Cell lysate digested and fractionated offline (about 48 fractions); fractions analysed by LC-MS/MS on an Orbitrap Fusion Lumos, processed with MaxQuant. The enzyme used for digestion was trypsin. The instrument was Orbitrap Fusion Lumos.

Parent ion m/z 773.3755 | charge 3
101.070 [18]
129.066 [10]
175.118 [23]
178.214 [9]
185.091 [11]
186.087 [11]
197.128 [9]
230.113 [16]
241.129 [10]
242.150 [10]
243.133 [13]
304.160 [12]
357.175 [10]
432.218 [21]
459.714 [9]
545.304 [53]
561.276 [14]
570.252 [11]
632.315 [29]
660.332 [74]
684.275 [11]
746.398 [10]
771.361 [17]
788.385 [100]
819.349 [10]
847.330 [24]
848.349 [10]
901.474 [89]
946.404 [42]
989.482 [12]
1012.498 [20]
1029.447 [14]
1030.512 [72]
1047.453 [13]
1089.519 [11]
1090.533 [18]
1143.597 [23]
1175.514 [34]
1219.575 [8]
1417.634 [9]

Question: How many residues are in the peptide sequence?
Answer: Its length is 20 residues.

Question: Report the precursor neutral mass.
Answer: The neutral mass is 2317.105 Da, from (m/z − 1.00728) × 3.

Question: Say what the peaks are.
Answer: 101.070 [a2], 129.066 [b2], 175.118 [y1], 186.087 [b3], 230.113 [TQ internal], 242.150 [QL internal], 243.133 [LE internal], 304.160 [y2], 357.175 [LQD internal], 432.218 [y3], 545.304 [y4], 660.332 [y5], 684.275 [b7], 771.361 [y6-NH3], 788.385 [y6], 847.330 [b8], 901.474 [y7], 946.404 [b9], 1012.498 [y8-H2O], 1029.447 [b10-H2O], 1030.512 [y8], 1047.453 [b10], 1143.597 [y9], 1175.514 [b11], 1417.634 [b13]

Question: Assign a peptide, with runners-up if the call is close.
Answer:
  GAGMTEHYVTQLELQDLQER, probability 99%